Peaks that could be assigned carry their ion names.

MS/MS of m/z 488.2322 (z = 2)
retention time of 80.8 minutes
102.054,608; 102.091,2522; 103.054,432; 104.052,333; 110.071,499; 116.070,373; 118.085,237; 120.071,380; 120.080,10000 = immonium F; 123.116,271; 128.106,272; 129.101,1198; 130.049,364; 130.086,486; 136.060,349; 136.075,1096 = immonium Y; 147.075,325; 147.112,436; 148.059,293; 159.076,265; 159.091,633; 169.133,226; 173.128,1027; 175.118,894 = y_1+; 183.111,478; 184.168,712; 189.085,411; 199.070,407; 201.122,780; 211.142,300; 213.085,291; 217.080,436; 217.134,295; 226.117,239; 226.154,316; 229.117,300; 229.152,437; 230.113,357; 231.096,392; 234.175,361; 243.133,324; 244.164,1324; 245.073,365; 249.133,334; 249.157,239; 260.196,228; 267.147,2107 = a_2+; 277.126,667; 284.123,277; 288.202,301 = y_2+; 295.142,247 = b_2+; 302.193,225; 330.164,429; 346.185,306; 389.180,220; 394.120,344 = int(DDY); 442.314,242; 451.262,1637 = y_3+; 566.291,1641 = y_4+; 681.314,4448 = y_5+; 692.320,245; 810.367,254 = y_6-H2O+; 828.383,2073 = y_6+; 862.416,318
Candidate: FFDDYIR (confident)
Modifications: none
Calculated monoisotopic mass: 974.4498 Da
Matched intensity: 51%
Source protein: GntR family transcriptional regulator (GXM18_14140, A0ABX6J8V1)
Location: 90-96
Species: Blautia producta
Residues whose order the peaks leave open: none

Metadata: This sample is of Blautia producta ATCC 27340 = DSM 2950 origin. Conditions of this sample: strain: DSM 2950; genome: CP039126; material: cells; time: exponential phase; medium: YCFA; extract: low-molecular-weight fraction, basic depletion (ACN/TEAB). Digestion protease: trypsin. Peptides were fragmented with HCD.